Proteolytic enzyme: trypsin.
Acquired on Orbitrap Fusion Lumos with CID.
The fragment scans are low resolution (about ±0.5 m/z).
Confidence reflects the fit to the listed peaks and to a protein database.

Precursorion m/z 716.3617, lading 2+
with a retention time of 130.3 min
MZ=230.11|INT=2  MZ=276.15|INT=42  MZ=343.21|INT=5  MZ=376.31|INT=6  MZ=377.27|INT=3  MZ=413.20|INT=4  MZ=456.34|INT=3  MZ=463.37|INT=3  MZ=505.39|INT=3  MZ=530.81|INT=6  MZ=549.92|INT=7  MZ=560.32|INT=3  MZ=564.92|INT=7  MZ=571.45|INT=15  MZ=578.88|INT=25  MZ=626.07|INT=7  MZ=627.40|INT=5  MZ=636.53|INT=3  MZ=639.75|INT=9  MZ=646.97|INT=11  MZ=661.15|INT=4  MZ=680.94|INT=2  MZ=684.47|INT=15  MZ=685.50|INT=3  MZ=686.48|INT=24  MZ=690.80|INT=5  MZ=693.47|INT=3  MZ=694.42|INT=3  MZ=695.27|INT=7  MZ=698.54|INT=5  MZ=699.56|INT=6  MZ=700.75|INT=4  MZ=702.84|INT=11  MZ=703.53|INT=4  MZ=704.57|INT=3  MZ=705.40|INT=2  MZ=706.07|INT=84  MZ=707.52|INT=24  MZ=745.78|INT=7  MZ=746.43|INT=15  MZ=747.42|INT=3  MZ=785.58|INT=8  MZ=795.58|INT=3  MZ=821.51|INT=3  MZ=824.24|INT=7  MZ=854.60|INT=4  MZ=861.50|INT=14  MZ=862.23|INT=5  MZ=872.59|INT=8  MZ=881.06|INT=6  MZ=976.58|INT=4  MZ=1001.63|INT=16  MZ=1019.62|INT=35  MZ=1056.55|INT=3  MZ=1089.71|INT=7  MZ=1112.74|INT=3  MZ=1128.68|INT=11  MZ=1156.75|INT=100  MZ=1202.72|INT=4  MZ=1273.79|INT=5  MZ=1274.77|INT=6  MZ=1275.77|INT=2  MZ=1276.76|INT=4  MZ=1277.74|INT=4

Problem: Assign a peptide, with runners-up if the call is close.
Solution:
#1 [TMT6plex]-LLDDVSFHPC[Carbamidomethyl] [99%]

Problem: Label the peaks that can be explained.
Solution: 276.15 (y2+), 413.20 (y3+), 560.32 (y4+), 746.43 (y6+), 861.50 (y7+), 976.58 (y8+), 343.21 (b1+), 456.34 (b2+), 571.45 (b3+), 686.48 (b4+), 785.58 (b5+), 872.59 (b6+), 1019.62 (b7+), 1156.75 (b8+), 578.88 (b8++), 854.60 (b6-H2O+), 1001.63 (b7-H2O+), 1128.68 (a8+), 707.52 (p-H2O++), 747.42 (y6+ 13C)

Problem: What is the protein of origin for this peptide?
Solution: AP-3 complex subunit mu-1 (AP3M1, Q9Y2T2), residues 227 to 236; the same sequence is also encoded elsewhere (other genes: 1).